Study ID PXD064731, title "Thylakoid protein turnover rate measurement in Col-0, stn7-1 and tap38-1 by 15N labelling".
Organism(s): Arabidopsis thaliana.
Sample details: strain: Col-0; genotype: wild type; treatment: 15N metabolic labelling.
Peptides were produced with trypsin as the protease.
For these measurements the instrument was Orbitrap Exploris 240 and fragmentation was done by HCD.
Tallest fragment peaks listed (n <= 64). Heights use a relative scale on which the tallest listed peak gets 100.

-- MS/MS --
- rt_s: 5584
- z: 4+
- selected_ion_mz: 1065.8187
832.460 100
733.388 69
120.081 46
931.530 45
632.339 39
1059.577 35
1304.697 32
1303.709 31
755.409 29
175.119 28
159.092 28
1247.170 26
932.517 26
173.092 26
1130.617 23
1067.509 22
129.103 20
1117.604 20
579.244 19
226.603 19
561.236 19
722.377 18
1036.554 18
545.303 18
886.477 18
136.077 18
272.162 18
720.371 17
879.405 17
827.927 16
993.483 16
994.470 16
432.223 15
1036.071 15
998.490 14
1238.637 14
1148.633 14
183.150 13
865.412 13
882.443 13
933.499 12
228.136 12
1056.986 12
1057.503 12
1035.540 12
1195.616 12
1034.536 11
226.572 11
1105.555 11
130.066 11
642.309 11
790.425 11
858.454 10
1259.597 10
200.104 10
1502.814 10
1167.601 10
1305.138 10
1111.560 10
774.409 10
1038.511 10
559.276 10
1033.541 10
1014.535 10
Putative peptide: TAVATDTILNQQGQNVIC[Carbamidomethyl]VYVAIGQKASSVAQVVTSLQER - 0.90
Mods: carbamidomethylation on C18
Calculated monoisotopic mass: 4259.2220 Da
Error: +5.6 ppm
Intensity explained: 49%
Bond coverage: 18 of 39
Organism: Arabidopsis thaliana
Neutral mass: 4259.246 Da
Fragment annotation: 175.119 (y(1)), 432.223 (y(3)), 545.303 (y(4)), 632.339 (y(5)), 733.388 (y(6)), 832.460 (y(7)), 931.530 (y(8)), 1059.577 (y(9)), 1130.617 (y(10)), 1036.071 (y(20)++), 1117.604 (y(21)++), 1247.170 (y(23)++), 1303.709 (y(24)++), 1502.814 (y(28)++), 173.092 (b(2)), 272.162 (b(3)), 559.276 (b(6)), 886.477 (b(9)), 642.309 (b(7)-H2O), 1111.560 (b(11)-NH3), 1238.637 (b(12)-H2O), 200.104 (internal AQ), 228.136 (internal LN), 136.077 (immonium Y)